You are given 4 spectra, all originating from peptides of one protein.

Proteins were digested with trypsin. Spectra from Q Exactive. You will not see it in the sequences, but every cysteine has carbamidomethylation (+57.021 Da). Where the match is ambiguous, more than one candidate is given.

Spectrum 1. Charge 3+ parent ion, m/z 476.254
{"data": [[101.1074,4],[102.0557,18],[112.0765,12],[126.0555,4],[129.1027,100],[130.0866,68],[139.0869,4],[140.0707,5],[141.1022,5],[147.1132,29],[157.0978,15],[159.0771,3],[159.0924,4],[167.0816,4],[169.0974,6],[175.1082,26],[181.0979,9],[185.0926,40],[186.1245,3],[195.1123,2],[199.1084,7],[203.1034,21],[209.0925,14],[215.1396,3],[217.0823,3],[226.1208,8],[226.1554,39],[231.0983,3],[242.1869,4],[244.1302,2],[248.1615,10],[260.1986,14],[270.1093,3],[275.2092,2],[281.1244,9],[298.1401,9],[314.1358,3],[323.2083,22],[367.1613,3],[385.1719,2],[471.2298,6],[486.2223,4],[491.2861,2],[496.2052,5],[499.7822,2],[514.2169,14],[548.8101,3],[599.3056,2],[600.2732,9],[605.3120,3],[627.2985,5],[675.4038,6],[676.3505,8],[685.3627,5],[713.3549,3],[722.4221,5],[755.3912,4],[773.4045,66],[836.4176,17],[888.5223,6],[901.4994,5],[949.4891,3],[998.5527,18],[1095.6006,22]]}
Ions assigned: 147.1132 -> y1, 260.1986 -> y2, 605.3120 -> y5, 676.3505 -> y6, 773.4045 -> y7, 901.4994 -> y8, 998.5527 -> y9, 499.7822 -> y9^2, 1095.6006 -> y10, 203.1034 -> b2, 129.1027 -> y1-18, 130.0866 -> y1-17, 242.1869 -> y2-18, 755.3912 -> y7-18, 185.0926 -> b2-18, 314.1358 -> b3-18, 175.1082 -> a2, 141.1022 -> PA-28 internal, 169.0974 -> PA internal, 195.1123 -> PP internal, 217.0823 -> ES internal, 226.1554 -> PK internal, 231.0983 -> TE internal, 298.1401 -> PAE internal, 323.2083 -> PPK internal, 385.1719 -> PAES internal, 514.2169 -> PAESE internal, 627.2985 -> PAESEI internal, 101.1074 -> immonium K, 102.0557 -> immonium E
Best match: TTEPPKPAESEIK 99%

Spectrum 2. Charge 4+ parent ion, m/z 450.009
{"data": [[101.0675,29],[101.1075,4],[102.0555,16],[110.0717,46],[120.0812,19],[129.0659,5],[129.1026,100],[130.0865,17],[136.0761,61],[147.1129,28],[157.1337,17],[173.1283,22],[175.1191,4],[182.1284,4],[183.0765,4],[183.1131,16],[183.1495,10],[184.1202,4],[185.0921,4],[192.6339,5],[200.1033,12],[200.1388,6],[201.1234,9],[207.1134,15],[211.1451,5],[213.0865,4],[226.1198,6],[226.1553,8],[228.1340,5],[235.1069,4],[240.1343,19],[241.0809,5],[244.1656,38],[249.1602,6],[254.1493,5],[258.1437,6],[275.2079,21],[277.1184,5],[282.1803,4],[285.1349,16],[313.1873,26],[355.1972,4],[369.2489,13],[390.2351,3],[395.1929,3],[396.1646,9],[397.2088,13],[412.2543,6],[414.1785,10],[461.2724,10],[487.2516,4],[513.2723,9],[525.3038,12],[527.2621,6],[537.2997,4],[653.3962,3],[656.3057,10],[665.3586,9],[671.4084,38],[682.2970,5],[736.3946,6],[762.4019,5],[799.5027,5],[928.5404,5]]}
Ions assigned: 147.1129 -> y1, 275.2079 -> y2, 390.2351 -> y3, 461.2724 -> y4, 671.4084 -> y6, 799.5027 -> y7, 928.5404 -> y8, 313.1873 -> b3, 412.2543 -> b4, 129.1026 -> y1-18, 130.0865 -> y1-17, 653.3962 -> y6-18, 157.1337 -> a2, 282.1803 -> PIA internal, 355.1972 -> EKP internal, 397.2088 -> PIAD internal, 525.3038 -> PIADK internal, 101.1075 -> immonium K, 102.0555 -> immonium E
Best match: LAQVQETVEKPIADKK 99%

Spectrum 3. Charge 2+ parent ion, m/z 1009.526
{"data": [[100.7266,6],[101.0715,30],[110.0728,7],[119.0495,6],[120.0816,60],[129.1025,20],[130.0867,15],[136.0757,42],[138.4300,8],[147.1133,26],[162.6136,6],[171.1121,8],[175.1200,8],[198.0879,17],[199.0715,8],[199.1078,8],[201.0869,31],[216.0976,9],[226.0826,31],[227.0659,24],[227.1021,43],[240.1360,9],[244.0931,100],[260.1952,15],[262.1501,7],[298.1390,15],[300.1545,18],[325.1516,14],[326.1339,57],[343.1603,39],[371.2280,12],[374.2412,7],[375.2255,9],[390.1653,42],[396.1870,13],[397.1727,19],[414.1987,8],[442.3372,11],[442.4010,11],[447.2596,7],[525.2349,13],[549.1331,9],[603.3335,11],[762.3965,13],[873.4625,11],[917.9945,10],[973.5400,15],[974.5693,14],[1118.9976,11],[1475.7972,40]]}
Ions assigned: 147.1133 -> y1, 260.1952 -> y2, 375.2255 -> y3, 603.3335 -> y5, 973.5400 -> y9, 1475.7972 -> y13, 244.0931 -> b2, 343.1603 -> b3, 414.1987 -> b4, 129.1025 -> y1-18, 130.0867 -> y1-17, 226.0826 -> b2-18, 227.0659 -> b2-17, 325.1516 -> b3-18, 326.1339 -> b3-17, 396.1870 -> b4-18, 397.1727 -> b4-17, 525.2349 -> b5-18, 101.0715 -> a1, 216.0976 -> a2, 171.1121 -> VA internal, 199.1078 -> EP-28 internal, 201.0869 -> AE internal, 227.1021 -> EP internal, 298.1390 -> AEP internal, 300.1545 -> VAE internal, 371.2280 -> IGSL internal, 390.1653 -> PEY internal, 136.0757 -> immonium Y
Best match: QDVAEPEYIGSLIVEDIK 99%

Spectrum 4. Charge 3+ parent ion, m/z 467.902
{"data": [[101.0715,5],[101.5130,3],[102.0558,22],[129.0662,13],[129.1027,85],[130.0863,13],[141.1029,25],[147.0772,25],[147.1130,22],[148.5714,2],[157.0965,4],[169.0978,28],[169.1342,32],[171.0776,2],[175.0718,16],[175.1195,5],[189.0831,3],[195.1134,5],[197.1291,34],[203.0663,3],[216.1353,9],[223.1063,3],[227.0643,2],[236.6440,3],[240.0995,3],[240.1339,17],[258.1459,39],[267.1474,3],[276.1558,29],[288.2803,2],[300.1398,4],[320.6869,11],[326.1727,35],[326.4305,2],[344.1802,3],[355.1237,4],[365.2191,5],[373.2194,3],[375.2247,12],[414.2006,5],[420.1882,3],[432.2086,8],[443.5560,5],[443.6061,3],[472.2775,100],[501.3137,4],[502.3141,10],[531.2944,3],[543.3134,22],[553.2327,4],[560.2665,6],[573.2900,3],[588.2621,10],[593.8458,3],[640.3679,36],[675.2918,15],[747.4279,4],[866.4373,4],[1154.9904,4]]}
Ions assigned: 147.1130 -> y1, 276.1558 -> y2, 375.2247 -> y3, 472.2775 -> y4, 236.6440 -> y4^2, 543.3134 -> y5, 640.3679 -> y6, 320.6869 -> y6^2, 175.0718 -> b2, 432.2086 -> b4, 560.2665 -> b5, 675.2918 -> b6, 129.1027 -> y1-18, 130.0863 -> y1-17, 258.1459 -> y2-18, 414.2006 -> b4-18, 147.0772 -> a2, 141.1029 -> PA-28 internal, 169.0978 -> PA internal, 169.1342 -> PV-28 internal, 197.1291 -> PV internal, 203.0663 -> DS internal, 216.1353 -> SK internal, 326.1727 -> PVE internal, 365.2191 -> PAPV internal, 101.0715 -> immonium Q, 102.0558 -> immonium E
Best match: SSKEQDSPAPVEK 99%

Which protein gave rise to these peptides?
Hsp70 family protein (FUT82_10925, A0A0B7GT10, Treponema phagedenis).

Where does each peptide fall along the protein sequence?
QDVAEPEYIGSLIVEDIK (48-65), SSKEQDSPAPVEK (198-210), TTEPPKPAESEIK (229-241), LAQVQETVEKPIADKK (283-298).

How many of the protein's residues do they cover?
The peptides include 60 of the 361 residues of the protein (17%).